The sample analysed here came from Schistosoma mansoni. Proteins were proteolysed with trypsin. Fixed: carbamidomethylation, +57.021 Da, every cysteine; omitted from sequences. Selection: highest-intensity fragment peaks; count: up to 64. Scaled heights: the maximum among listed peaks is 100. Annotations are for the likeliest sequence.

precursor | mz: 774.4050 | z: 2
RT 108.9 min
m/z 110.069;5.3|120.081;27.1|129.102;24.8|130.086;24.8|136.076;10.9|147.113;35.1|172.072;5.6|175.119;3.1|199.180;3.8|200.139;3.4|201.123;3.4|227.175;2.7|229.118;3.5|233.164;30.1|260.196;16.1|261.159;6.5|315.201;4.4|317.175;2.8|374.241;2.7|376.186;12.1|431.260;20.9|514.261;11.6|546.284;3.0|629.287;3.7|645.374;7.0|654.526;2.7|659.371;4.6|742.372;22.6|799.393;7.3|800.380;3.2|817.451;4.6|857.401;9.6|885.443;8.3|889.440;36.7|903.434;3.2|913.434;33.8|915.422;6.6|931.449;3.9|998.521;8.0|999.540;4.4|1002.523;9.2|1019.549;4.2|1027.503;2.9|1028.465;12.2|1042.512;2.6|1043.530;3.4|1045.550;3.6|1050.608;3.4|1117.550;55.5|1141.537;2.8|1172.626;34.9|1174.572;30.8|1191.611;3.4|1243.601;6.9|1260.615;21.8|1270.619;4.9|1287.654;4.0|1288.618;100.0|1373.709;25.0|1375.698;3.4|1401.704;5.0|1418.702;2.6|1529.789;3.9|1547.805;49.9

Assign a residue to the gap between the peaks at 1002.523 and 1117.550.
Measured gap 115.027 versus residue mass 115.027: a match to aspartate (D).

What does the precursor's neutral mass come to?
1546.795 Da [(m/z − 1.00728) × 2].

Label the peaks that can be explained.
y1 +K 147.113; y2 +I 260.196; y3 +N 374.241; y4 +G 431.260; y5 +D 546.284; y6 +L 659.371; y8 +ED 903.434; y10 +LR 1172.626; y11 +D 1287.654; b2 +FI 261.159; b3 +D 376.186; b5 +LR 645.374; b7 +ED 889.440; b8 +L 1002.523; b9 +D 1117.550; b10 +G 1174.572; b11 +N 1288.618; b12 +I 1401.704; y1-H2O 129.102; y1-NH3 130.086; y9-NH3 1042.512; a2 233.164; a11 1260.615; a12 1373.709; p 1547.805; int(GN) 172.072; int(ID-CO) 201.123; int(ID) 229.118; int(DLRE) 514.261; F immonium 120.081

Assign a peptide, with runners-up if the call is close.
FIDLREDLDGNIK (prob. 99%)

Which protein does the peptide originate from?
Myosin light chain (Q9Y1U7), residues 130 to 142; it is shared, with other genes numbering 1.

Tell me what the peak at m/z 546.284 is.
You are looking at y5 at m/z 546.284, which corresponds to the last 5 residues (DGNIK), charge 1+.